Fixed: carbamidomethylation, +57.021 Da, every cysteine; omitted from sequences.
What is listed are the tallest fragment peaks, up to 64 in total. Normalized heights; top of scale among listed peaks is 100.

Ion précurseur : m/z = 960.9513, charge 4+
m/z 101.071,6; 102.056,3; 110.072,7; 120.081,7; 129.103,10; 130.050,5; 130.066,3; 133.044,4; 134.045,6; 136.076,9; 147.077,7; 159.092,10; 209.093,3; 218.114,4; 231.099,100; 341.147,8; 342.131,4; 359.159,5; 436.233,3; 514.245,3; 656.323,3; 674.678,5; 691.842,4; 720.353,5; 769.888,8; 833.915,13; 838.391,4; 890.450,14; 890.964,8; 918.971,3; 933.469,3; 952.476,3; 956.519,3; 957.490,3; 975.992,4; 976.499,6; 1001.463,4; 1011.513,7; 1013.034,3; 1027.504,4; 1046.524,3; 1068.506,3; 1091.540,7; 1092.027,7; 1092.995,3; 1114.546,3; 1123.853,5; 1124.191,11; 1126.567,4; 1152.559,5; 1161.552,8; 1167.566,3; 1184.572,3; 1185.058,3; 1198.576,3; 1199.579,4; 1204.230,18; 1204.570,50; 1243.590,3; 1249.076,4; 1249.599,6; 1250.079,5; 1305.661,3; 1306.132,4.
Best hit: MRECISIHVGQAGVQIGNACWELYCLEHGIQPD
Chance of being right: 99%
Modified residues: only the fixed ones; Elemental formula: C164H254N48O51S4; Calculated mass: 3839.7640 Da; Precursor error: +3.1 ppm; Intensity explained: 73%; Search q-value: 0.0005; Measured neutral mass: 3839.776 Da; Cleavage: one end was not made by the enzyme; Order not fixed by the main ion series: M1-H8, G10-Q11, L23-G29
Interpreted peaks:
- 101.071: immonium Q
- 102.056: immonium E
- 110.072: immonium H
- 133.044: immonium C(cam)
- 134.045: y1
- 136.076: immonium Y
- 159.092: immonium W
- 231.099: y2
- 341.147: y3-18
- 342.131: y3-17
- 359.159: y3
- 436.233: HGIQ internal
- 514.245: b8(2+)
- 656.323: b11(2+)
- 674.678: b19(3+)
- 691.842: b12(2+)
- 720.353: b13(2+)
- 769.888: b14(2+)
- 833.915: b15(2+)
- 890.450: b16(2+)
- 918.971: b17(2+)
- 975.992: b18(2+)
- 976.499: b18(2+) iso1
- 1011.513: b19(2+)
- 1091.540: b20(2+)
- 1123.853: b29(3+)
- 1124.191: b29(3+) iso1
- 1126.567: b9
- 1161.552: b30(3+)
- 1184.572: b21(2+)
- 1204.230: b31(3+)
- 1204.570: b31(3+) iso1
- 1249.076: b22(2+)

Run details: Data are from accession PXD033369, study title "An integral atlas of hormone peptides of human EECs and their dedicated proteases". This one is from Homo sapiens. The sample: genotype: PCSK2 knockout. Cleavage enzyme: trypsin. The spectra were recorded on Orbitrap Exploris 480.